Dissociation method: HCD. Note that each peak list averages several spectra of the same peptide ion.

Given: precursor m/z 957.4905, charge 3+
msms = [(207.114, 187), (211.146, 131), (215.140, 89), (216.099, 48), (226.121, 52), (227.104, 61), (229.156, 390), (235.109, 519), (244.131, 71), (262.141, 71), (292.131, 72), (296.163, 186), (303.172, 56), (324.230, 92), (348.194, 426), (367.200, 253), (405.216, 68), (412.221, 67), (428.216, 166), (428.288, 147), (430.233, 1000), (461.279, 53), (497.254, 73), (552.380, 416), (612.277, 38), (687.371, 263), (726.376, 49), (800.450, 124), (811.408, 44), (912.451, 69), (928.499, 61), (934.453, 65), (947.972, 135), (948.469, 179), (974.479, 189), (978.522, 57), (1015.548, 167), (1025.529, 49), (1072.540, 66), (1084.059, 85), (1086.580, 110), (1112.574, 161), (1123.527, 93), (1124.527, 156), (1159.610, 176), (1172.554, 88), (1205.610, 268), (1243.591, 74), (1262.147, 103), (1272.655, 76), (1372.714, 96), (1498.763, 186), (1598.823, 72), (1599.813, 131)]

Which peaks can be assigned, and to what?
* 262.141 = y2+ +DK
* 430.233 = y4+ +PA
* 687.371 = y7+ +TGV
* 800.450 = y8+ +I
* 1015.548 = y10+ +SQ
* 1086.580 = y11+ +A
* 1272.655 = y12+ +W
* 1498.763 = y14+ +PE
* 1599.813 = y15+ +T
* 1084.059 = y21++
* 1112.574 = y22++ +G
* 1205.610 = y24++ +GE
* 1262.147 = y25++ +L
* 235.109 = b2+ +AY
* 348.194 = b3+ +I
* 461.279 = b4+ +L
* 1072.540 = b11+
* 1372.714 = b14+ +AKT
* 1598.823 = b16+ +PE
* 244.131 = y2-H2O+
* 412.221 = y4-H2O+
* 726.376 = b15-H2O++
* 207.114 = a2+
* 215.140 = int(IT)
* 216.099 = int(SQ)
* 227.104 = int(PE)

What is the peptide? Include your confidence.
AYILGEGPDGVAKTPEWASQITGVPADK
Certainty: secure, 99%

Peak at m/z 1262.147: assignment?
The annotation at m/z 1262.147 is y25++, which stands for the last 25 residues (LGEGPDGVAKTPEWASQITGVPADK), charge 2+.